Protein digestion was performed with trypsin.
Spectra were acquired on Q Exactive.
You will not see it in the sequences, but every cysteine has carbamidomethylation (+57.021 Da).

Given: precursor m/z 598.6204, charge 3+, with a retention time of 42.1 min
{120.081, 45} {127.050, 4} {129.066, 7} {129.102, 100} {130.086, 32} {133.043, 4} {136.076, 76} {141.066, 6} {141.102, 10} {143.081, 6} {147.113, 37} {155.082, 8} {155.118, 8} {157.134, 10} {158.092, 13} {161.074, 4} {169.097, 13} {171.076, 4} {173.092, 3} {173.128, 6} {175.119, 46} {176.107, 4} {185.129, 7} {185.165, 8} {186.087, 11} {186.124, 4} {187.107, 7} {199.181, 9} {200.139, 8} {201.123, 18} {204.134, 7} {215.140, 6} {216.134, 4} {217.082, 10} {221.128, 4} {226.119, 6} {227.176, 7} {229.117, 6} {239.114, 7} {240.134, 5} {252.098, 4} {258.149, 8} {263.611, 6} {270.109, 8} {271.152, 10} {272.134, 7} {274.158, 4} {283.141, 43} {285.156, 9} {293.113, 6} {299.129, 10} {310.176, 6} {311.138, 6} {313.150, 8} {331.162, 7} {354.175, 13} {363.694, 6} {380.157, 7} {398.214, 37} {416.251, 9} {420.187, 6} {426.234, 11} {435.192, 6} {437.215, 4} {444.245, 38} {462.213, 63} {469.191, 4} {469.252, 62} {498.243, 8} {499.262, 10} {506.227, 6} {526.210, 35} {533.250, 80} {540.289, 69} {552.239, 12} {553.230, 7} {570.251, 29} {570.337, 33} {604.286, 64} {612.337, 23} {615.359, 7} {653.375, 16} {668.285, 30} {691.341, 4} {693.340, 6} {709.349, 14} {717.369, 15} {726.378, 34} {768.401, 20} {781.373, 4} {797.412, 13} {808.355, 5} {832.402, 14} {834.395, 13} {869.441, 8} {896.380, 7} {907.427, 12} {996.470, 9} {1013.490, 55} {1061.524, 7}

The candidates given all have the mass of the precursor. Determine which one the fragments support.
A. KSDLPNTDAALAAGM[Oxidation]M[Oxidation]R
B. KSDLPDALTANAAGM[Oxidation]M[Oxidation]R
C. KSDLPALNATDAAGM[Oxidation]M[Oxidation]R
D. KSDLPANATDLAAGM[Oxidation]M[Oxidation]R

Best fit: D

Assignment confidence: very high
Explained peaks:
| m/z | ion |
|---|---|
| 158.09 | y1-NH3+ |
| 175.12 | y1+ |
| 216.13 | b2+ |
| 263.61 | y4++ |
| 271.15 | b5++ |
| 283.14 | PAN internal |
| 299.13 | y5++ |
| 313.15 | b3-H2O+ |
| 331.16 | b3+ |
| 354.18 | PANA internal |
| 363.69 | b7++ |
| 416.25 | a4+ |
| 426.23 | b4-H2O+ |
| 444.25 | b4+ |
| 462.21 | y4-CH4SO+ |
| 469.19 | y3+ |
| 498.24 | b10-H2O++ |
| 526.21 | y4+ |
| 533.25 | y5-CH4SO+ |
| 570.25 | PANATD internal |
| 604.29 | y6-CH4SO+ |
| 612.34 | b6+ |
| 668.29 | y6+ |
| 709.35 | b7-NH3+ |
| 717.37 | y7-CH4SO+ |
| 726.38 | b7+ |
| 781.37 | y7+ |
| 797.41 | b8+ |
| 832.40 | y8-CH4SO+ |
| 896.38 | y8+ |
| 996.47 | b10-NH3+ |
| 1013.49 | b10+ |